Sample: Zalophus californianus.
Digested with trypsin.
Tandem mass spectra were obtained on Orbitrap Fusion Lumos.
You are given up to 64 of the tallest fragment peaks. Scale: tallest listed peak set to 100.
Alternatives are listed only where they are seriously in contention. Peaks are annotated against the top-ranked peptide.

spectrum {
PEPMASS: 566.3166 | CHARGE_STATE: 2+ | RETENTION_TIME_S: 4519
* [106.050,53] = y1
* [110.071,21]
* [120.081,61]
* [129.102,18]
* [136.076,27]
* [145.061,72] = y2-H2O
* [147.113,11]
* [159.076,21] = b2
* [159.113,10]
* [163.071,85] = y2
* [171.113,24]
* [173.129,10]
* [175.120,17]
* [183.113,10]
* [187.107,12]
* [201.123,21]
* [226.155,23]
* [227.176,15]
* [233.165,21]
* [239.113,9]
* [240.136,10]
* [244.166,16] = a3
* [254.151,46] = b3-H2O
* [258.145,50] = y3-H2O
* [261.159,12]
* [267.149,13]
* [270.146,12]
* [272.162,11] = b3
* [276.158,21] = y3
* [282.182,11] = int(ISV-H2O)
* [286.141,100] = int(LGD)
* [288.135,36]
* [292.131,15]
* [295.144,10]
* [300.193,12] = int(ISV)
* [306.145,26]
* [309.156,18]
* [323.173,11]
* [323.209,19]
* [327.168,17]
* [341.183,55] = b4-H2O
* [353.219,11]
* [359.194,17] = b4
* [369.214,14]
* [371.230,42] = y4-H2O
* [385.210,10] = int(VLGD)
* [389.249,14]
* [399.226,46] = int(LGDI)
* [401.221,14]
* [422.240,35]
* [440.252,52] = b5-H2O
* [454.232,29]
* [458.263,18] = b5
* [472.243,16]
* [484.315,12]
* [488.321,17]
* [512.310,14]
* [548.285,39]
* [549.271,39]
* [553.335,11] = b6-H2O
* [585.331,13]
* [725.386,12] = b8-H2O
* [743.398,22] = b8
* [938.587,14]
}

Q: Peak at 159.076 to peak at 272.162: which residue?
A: Gap of 113.086 observed, consistent with residue mass 113.084 for leucine or isoleucine (L/I).

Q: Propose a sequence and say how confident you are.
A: ASISVLGDILGS
Reliability: 99%

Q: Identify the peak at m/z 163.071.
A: It is y2 at m/z 163.071: the last 2 residues (GS), charge 1+.

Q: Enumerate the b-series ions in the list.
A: b2, b3, b4, b5 and b8.

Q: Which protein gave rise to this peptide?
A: Alpha-2-macroglobulin (LOC113922167, A0A6J2D0A8), residues 947 to 958.